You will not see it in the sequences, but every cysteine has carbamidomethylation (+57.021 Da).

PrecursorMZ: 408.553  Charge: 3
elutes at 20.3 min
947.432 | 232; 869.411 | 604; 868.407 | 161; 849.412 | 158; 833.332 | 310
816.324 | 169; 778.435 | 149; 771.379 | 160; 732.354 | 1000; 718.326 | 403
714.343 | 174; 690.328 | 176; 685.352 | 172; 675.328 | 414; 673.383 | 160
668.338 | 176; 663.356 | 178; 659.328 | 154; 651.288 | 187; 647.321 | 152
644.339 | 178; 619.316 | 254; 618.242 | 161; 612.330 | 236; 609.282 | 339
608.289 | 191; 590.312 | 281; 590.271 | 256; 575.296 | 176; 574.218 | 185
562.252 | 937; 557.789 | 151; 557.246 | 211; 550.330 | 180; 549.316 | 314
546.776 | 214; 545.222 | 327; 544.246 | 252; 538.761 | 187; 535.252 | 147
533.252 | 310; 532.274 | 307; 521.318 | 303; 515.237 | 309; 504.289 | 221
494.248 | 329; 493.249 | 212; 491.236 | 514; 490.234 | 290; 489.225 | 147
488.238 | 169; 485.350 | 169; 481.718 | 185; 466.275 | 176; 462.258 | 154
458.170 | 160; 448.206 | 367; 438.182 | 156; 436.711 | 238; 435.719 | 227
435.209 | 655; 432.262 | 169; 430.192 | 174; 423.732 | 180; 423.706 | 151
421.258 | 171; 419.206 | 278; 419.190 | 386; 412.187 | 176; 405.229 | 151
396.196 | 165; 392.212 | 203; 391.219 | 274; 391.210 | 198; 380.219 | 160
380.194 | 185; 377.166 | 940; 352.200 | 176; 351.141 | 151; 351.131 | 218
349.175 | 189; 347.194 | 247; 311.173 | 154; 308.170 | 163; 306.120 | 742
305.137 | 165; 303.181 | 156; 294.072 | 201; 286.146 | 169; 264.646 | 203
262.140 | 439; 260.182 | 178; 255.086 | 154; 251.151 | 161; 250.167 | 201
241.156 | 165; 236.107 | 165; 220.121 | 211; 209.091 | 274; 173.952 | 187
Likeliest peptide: LLQHGINADDK (99%)
Modified residues: none
Molecular formula: C52H86N16O18
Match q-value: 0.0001
Source protein: Importin-9 (IPO9, Q96P70)
Location: 866-876
Ion assignments: 262.140 -> y2 | 377.166 -> y3 | 448.206 -> y4 | 562.252 -> y5 | 675.328 -> y6 | 732.354 -> y7 | 869.411 -> y8 | 435.209 -> y8^2 | 549.316 -> b5 | 430.192 -> y4-H2O | 544.246 -> y5-H2O | 545.222 -> y5-NH3 | 714.343 -> y7-H2O | 490.234 -> y9-H2O^2 | 546.776 -> y10-H2O^2 | 521.318 -> a5 | 308.170 -> HGI internal

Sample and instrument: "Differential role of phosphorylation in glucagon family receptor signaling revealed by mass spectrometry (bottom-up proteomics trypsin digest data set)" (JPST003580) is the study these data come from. Derived from Homo sapiens. The sample: strain: FreeStyle 293-F; material: cells; treatment: glucagon (1-29); dose: 1 µM; time: 10 min. Cleaved with trypsin.